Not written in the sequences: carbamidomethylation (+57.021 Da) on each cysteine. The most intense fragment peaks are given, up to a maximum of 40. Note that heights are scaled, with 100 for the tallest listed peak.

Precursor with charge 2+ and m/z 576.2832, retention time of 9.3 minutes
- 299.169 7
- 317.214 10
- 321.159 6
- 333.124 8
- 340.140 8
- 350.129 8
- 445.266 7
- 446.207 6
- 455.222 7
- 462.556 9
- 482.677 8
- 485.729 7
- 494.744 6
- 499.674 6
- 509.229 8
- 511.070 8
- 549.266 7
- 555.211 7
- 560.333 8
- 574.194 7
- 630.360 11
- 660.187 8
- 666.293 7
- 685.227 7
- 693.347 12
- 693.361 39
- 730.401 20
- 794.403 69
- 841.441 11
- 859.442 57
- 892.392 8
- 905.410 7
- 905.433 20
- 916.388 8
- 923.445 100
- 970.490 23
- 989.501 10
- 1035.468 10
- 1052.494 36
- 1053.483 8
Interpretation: VEETTM(ox)QGLK
Conf.: 99%
Mods: oxidation on M6 | Theoretical neutral mass: 1150.5540 Da | Cleavages seen: 6 of 9 | From protein: Very long-chain specific acyl-CoA dehydrogenase, mitochondrial (ACADVL, P48818) | Protein positions: 128-137 | Measured neutral mass: 1150.552 Da
Assignments:
317.214,y_3 +GLK
445.266,y_4 +Q
693.361,y_6 +TM(ox)
794.403,y_7 +T
923.445,y_8 +E
1052.494,y_9 +E
730.401,y_7-CH4SO
859.442,y_8-CH4SO
905.433,y_8-H2O
1035.468,y_9-NH3
299.169,QGL internal
446.207,M(ox)QGL internal

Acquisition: The biological material was derived from Bos taurus. Peptides were generated by digestion with trypsin. Data acquired on timsTOF Pro.